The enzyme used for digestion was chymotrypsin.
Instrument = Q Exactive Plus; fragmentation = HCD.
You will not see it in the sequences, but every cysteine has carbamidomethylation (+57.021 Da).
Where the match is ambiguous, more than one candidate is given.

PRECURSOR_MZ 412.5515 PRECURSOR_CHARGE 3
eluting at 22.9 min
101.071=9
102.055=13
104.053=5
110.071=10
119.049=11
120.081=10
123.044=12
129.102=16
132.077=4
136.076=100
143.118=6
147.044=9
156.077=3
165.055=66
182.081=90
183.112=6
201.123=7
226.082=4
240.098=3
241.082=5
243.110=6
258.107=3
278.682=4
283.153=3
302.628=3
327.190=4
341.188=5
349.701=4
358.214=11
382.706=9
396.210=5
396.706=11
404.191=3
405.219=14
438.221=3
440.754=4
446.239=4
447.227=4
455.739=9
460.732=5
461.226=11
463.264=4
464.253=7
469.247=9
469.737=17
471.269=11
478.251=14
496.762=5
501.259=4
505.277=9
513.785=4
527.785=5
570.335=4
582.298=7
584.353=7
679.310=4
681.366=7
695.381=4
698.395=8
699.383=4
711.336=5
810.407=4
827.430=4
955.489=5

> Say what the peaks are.
| m/z | ion |
|---|---|
| 182.08 | y1 |
| 471.27 | b4 |
| 584.35 | b5 |
| 698.40 | b6 |
| 349.70 | b6++ |
| 955.49 | b8 |
| 478.25 | b8++ |
| 527.79 | b9++ |
| 681.37 | b6-NH3 |
| 341.19 | b6-NH3++ |
| 405.22 | b7-NH3++ |
| 469.25 | b8-H2O++ |
| 469.74 | b8-NH3++ |
| 240.10 | internal-QE-H2O |
| 243.11 | internal-NQ |
| 258.11 | internal-QE |
| 101.07 | imm. Q |
| 102.06 | imm. E |
| 136.08 | imm. Y |

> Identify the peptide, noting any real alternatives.
RAKDINQEVY
Reliability: firm

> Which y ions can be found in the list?
y1.

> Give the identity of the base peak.
Peak m/z 136.076 -> imm. Y: the immonium ion of tyrosine.

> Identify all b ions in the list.
b4, b5, b6, b8 and b9.

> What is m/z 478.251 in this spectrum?
The peak at m/z 478.251 is b8++: the first 8 residues (RAKDINQE), charge 2+.